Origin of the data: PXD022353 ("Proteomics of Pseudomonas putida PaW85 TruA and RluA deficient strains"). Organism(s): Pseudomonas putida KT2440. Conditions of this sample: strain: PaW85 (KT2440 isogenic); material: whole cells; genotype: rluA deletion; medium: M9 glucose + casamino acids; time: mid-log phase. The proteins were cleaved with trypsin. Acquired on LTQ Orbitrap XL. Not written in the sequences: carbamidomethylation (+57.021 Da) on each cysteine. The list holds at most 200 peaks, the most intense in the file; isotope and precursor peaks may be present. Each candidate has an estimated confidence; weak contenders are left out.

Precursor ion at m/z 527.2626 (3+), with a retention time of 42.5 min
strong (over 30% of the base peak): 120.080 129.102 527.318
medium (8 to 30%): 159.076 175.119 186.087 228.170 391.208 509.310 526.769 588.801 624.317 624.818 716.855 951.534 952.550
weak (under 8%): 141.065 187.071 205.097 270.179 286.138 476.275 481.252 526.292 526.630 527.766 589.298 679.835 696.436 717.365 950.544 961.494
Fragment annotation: 120.080 imm(F), 141.065 AS-H2O internal, 159.076 AS internal, 175.119 y1+, 186.087 GQ internal, 205.097 b2+, 481.252 y8++, 588.801 y10++, 589.298 y10++ isotope, 624.317 y11++, 624.818 y11++ isotope, 679.835 y12-NH3++, 716.855 y13++, 961.494 y8+
Possible sequences:
* FGQASQSNTDKQLR (90%)
Error: -5.7 ppm
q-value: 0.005
Protein match: ATP-dependent lipid A-core flippase (msbA, Q88D92)
Residues: 245-258
Organism: Pseudomonas putida
Neutral mass: 1578.766 Da
Residues the ladder does not order: S5-Q6, S7-L13